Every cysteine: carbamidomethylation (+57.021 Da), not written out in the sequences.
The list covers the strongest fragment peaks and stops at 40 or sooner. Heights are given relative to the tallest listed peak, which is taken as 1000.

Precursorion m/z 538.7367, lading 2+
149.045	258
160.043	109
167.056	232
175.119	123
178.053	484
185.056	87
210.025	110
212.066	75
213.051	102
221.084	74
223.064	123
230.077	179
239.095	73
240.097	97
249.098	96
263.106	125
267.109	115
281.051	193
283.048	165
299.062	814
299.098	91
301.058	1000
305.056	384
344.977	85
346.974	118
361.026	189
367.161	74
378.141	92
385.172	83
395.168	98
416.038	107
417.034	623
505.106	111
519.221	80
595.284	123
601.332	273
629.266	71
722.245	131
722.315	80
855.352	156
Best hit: DNSIQHEFS [0.70]
Precursor neutral mass: 1075.459 Da
Assigned peaks:
b2-H2O: 212.066
b2-NH3: 213.051
b2: 230.077
b3-H2O: 299.098
y4: 519.221
y5-H2O: 629.266

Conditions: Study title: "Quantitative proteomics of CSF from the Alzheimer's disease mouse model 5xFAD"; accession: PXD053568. Material from Mus musculus was analysed. Conditions of this sample: material: cerebrospinal fluid. The proteins were cleaved with trypsin. How were the spectra acquired? On Q Exactive HF, using HCD.